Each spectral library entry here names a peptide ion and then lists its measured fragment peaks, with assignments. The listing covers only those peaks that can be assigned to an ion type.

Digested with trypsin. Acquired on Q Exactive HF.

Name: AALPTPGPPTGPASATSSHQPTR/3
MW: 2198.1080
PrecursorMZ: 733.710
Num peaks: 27
127.0863 49 internal-PG-CO
143.0813 34 b2
155.0812 74 internal-PG
169.0971 20 internal-PA
171.1126 81 internal-PT-CO
175.1187 35 y1
181.0962 32 internal-PT-H2O
199.1074 68 internal-PT
252.1339 27 internal-PGP
256.1649 28 b3
349.1855 20 internal-PGPP
353.1812 29 internal-PTPG
373.2192 100 y3
501.2760 44 y4
638.3310 23 y5
725.3643 25 y6
747.8667 41 y15++
796.3956 84 y16++
812.3908 26 y7
824.8985 16 y17++
873.4260 24 y18++
913.4408 25 y8
984.4767 31 y9
1071.5031 25 y10
1239.5941 31 y12
1296.6138 30 y13
1494.7306 38 y15
Match probability: 99%

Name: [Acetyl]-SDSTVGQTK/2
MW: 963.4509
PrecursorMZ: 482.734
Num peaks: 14
129.1023 100 y1-H2O
130.0497 13 b1
130.0863 18 y1-NH3
147.1129 19 y1
227.0659 31 b2-H2O
230.1495 13 y2-H2O
248.1607 32 y2
314.0982 20 b3-H2O
359.1915 9 y3-NH3
415.1467 8 b4-H2O
416.2149 10 y4-NH3
433.2396 53 y4
532.3098 31 y5
633.3494 13 y6
Match probability: 99%